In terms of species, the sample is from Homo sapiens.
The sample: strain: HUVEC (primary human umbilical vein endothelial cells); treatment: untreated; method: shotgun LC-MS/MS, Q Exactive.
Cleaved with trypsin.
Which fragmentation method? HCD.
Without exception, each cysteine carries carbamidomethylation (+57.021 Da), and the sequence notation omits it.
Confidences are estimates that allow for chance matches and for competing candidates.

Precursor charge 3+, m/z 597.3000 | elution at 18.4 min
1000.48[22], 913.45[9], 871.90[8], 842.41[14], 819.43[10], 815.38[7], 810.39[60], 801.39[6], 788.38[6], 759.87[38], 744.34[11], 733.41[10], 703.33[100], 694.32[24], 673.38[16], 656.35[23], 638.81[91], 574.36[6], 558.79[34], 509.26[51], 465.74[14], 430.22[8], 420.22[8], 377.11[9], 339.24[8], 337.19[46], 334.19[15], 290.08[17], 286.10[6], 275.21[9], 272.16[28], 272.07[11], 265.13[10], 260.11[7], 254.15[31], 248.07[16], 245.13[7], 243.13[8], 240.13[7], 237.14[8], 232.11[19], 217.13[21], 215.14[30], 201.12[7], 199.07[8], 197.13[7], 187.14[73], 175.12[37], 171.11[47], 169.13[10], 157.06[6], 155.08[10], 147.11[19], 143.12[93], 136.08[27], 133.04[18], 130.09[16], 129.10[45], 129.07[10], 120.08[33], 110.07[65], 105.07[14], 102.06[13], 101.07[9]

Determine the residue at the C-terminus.
Arginine (R).

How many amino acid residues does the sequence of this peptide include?
It has 17 residues.

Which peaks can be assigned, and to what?
- internal AG-CO, 101.07
- imm(E), 102.06
- internal AG, 129.07
- imm(C(cam)), 133.04
- a2, 143.12
- b2, 171.11
- y1, 175.12
- internal TL-CO, 187.14
- internal TL-H2O, 197.13
- internal VT, 201.12
- internal TL, 215.14
- internal CV-CO, 232.11
- internal LE, 243.13
- b3-H2O, 254.15
- internal CV, 260.11
- internal EC-H2O, 272.07
- b3, 272.16
- internal EC, 290.08
- y6(2+), 337.19
- y4, 420.22
- y8(2+), 430.22
- y9(2+), 465.74
- y10(2+), 509.26
- y11(2+), 558.79
- y12(2+), 638.81
- y6-NH3, 656.35
- y6, 673.38
- y13-H2O(2+), 694.32
- y13(2+), 703.33
- y14(2+), 759.87
- y15-H2O(2+), 801.39
- y15(2+), 810.39
- b8-H2O, 842.41
- b9-H2O, 913.45
- y10-NH3, 1000.48

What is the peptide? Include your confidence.
AVTLECVSAGEPRSSAR
Estimated confidence: secure, 99%

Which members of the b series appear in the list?
b2 and b3.

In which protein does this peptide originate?
Basement membrane-specific heparan sulfate proteoglycan core protein (HSPG2, P98160), residues 3129 to 3145.

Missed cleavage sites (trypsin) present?
No cut occurred after R13, so the count is 1.

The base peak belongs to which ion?
What appears at m/z 703.33 is y13(2+), namely the last 13 residues (ECVSAGEPRSSAR), charge 2+.